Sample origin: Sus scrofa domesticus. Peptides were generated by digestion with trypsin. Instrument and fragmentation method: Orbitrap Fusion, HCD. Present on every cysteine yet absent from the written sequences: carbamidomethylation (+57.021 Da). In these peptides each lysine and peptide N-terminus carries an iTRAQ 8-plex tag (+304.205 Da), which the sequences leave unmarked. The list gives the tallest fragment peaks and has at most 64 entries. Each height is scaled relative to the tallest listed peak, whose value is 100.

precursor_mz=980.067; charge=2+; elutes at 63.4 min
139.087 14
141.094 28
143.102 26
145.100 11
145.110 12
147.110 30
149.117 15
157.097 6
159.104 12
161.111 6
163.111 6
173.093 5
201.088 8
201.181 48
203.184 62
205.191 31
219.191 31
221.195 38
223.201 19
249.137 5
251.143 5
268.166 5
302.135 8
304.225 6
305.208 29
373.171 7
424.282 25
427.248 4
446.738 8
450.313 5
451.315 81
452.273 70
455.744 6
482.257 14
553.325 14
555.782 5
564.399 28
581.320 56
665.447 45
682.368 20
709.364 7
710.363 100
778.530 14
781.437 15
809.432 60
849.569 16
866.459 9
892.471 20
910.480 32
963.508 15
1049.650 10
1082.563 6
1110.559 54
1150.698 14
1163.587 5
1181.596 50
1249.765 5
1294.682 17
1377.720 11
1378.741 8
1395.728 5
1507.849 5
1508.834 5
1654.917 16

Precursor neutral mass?
The value is 1958.119 Da, the product of (m/z − 1.00728) and 2.

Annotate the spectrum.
{"b3": 710.36, "y1": 451.32, "b4": 809.43, "b2": 581.32, "b7": 1110.56, "b8": 1181.60, "y3": 665.45, "b5": 910.48, "y2": 564.40, "a1": 424.28, "b5-H2O": 892.47, "a3": 682.37, "b9": 1294.68, "y5": 849.57, "a4": 781.44, "b6-H2O": 963.51, "y4": 778.53, "a2": 553.33, "y8": 1150.70, "b10-H2O": 1377.72, "y7": 1049.65, "internal AE": 201.09, "internal TAE": 302.14, "internal TAEA": 373.17, "a7": 1082.56, "y9": 1249.77, "b10": 1395.73, "y11": 1507.85, "b8-H2O": 1163.59, "internal TA": 173.09}

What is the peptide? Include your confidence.
1) FEEVTAEAITLK (0.99)